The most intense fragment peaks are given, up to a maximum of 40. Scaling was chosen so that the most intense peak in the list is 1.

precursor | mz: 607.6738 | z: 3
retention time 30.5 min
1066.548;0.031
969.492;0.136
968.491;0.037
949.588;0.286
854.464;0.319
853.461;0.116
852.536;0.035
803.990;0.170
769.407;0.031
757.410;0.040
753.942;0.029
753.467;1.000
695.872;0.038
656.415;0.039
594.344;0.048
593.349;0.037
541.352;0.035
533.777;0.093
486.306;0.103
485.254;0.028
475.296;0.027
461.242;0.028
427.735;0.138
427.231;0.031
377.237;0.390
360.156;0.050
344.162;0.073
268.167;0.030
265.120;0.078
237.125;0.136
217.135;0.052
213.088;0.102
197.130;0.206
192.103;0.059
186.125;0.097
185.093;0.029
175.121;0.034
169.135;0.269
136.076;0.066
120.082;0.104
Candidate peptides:
* IGIFGGTFNPVHVAHVR, probability 90%
Modifications: none; Molecular formula: C85H129N25O20; Monoisotopic mass: 1819.9846 Da; Precursor mass error: +8.2 ppm; Matched intensity: 11%; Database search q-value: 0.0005; Residues whose order the peaks leave open: G2-I3, G5-V16
Labelled peaks: imm F at 120.082 | y1 at 175.121 | y13²⁺ at 695.872 | y14²⁺ at 769.407 | y16²⁺ at 854.464
Another precursor seems to contribute: YTPVPGIPTLR [z=2] - b2 at 265.120 | b4 at 461.242 | y4 at 486.306 | y7 at 753.467 | y8 at 852.536 | y9 at 949.588

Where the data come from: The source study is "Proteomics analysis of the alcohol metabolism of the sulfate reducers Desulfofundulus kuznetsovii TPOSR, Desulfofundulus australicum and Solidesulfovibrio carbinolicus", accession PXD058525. Sample conditions: material: cells; genotype: wild type; treatment: electron donor: methanol; dose: 20 mM; medium: sulfate basal medium with cobalt and vitamin B12; time: mid-exponential phase. The proteins had been digested by trypsin. Fragmentation by HCD; spectra measured on Orbitrap Exploris 480.